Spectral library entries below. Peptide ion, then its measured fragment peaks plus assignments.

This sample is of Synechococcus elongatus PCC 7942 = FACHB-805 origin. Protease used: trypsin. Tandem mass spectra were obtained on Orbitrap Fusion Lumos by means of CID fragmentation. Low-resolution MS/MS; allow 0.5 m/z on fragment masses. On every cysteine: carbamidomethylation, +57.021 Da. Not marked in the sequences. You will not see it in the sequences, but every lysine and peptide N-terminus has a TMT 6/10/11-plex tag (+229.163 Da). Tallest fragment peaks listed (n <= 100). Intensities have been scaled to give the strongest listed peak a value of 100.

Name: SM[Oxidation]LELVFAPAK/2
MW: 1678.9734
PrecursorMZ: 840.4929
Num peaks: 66
376.3 5 y1
414.3 5
415.4 1
464.2 2
485.4 5
486.4 1
544.4 19 y3
545.4 4 y3 iso1
577.5 2
598.5 6 y4-17
599.5 2 y4-17 iso1
614.5 1
615.5 7 y4
616.6 3 y4 iso1
642.4 3
699.5 3
706.4 3 b4
707.5 1 b4 iso1
727.5 54
728.5 21
737.5 1
753.8 1
755.5 4
756.7 1
762.6 11 y5
763.6 5 y5 iso1
770.5 5
795.9 1
796.7 2
799.7 1
804.6 1
805.6 1
808.7 100
809.7 23
810.6 1
811.6 2
812.6 6
813.5 4
819.6 4 b5
820.5 1 b5 iso1
822.5 5
823.6 4
831.8 4
832.6 1
854.6 4
855.7 2
861.6 4 y6
862.6 2 y6 iso1
918.6 6 b6
919.7 3 b6 iso1
974.7 3 y7
975.7 1 y7 iso1
1001.7 2
1002.7 2
1065.7 5 b7
1066.6 2 b7 iso1
1067.6 1
1072.8 5
1073.7 2
1074.8 1
1103.9 2
1104.8 1
1136.7 6 b8
1137.8 4 b8 iso1
1138.7 2
1524.9 1
ID confidence: very strong